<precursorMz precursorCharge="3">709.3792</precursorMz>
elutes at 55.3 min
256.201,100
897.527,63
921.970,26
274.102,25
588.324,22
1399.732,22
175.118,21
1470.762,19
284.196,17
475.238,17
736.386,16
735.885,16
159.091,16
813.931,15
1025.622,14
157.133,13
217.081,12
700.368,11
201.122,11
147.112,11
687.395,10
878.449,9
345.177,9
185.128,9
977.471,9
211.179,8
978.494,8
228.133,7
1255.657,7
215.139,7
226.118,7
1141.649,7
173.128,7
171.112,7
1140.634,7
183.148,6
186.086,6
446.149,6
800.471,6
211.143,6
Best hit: (cam)-LLSEGVAGSDDKPLVIWNR
Est. probability: 80%
Alternatives: none found
Precursor neutral mass: 2125.116 Da
Fragment ions:
m/z 256.201: a2
m/z 897.527: y7
m/z 921.970: y17(2+)
m/z 274.102: internal SEG
m/z 588.324: y4
m/z 1399.732: y12
m/z 175.118: y1
m/z 1470.762: y13
m/z 284.196: b2
m/z 475.238: y3
m/z 736.386: y13(2+) M+1
m/z 735.885: y13(2+)
m/z 159.091: imm. W
m/z 813.931: y15(2+)
m/z 1025.622: y8
m/z 217.081: internal SE
m/z 700.368: y12(2+)
m/z 201.122: internal LS
m/z 687.395: y5
m/z 878.449: y16(2+)
m/z 228.133: internal GVA
m/z 1255.657: y10
m/z 173.128: internal LS-CO
m/z 171.112: b1
m/z 1140.634: y9
m/z 183.148: internal PL-CO
m/z 800.471: y6
m/z 211.143: internal PL

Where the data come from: The biological material was derived from Phaeodactylum tricornutum. Sample conditions: material: cells. The protease here was trypsin. Source instrument: Q Exactive Plus.